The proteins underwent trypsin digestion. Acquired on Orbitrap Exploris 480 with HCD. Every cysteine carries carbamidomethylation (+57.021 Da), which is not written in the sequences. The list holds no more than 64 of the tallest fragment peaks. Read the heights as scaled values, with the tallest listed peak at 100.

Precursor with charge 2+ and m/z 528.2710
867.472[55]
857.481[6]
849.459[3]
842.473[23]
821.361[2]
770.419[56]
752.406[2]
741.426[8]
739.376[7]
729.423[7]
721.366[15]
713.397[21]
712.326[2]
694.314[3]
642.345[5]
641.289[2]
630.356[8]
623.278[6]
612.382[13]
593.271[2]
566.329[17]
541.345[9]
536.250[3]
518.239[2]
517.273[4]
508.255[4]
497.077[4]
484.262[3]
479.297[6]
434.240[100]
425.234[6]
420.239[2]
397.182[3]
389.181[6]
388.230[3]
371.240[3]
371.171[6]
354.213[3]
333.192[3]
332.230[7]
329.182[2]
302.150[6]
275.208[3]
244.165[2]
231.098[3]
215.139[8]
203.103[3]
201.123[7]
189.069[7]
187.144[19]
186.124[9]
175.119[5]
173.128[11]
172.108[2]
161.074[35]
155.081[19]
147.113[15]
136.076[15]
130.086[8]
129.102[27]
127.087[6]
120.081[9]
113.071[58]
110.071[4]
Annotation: 147.113 = y1, 275.208 = y2, 332.230 = y3, 479.297 = y4, 566.329 = y5, 713.397 = y6, 770.419 = y7, 867.472 = y8, 434.240 = y8 2+, 189.069 = b2, 129.102 = y1-H2O, 130.086 = y1-NH3, 752.406 = y7-H2O, 849.459 = y8-H2O, 425.234 = y8-H2O 2+, 161.074 = a2, 127.087 = int(PG-CO), 155.081 = int(PG), 186.124 = int(GK), 302.150 = int(PGF), 333.192 = int(FGK), 389.181 = int(PGFS), 536.250 = int(PGFSF), 593.271 = int(PGFSFG), 120.081 = immonium F
Best candidate: GMPGFSFGKK - secure, 99%
Error: +0.4 ppm
Share of listed intensity explained: 60%
Looks chimeric with: TLTEAGLPVR (2+), giving 175.119 = y1, 215.139 = b2, 371.240 = y3, 541.345 = y5, 612.382 = y6, 741.426 = y7, 842.473 = y8